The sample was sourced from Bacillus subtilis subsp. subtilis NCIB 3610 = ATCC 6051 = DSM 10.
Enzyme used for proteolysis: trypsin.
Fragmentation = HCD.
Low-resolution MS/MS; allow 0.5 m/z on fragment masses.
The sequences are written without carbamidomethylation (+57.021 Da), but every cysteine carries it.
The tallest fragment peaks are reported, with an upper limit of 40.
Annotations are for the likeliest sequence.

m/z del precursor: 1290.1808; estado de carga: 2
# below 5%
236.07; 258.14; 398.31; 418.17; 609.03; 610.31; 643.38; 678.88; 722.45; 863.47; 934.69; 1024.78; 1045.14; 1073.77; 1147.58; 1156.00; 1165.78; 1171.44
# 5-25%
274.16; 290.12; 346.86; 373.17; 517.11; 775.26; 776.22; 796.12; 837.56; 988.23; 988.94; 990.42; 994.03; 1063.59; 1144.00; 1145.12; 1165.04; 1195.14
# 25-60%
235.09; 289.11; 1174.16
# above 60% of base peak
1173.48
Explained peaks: y2 at 289.11, y3 at 418.17, y6 at 775.26, y21(2+) at 1173.48, b2 at 235.09, b7 at 722.45, b10 at 1063.59, b3-18 at 274.16, y6+i at 776.22
Match: HPGFAVLNNIAVTQEGRPLFENR
Posterior probability: 90%
Modifications: none; Formula: C115H179N35O33; Cleavages seen: 6 of 22; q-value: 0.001; Protein: Heme-degrading monooxygenase HmoB (hmoB, P38049); Precursor neutral mass: 2578.347 Da; Stretches of unproven order: H1-P2, G3-L7, N8-I10, A11-R17, P18-F20, N22-R23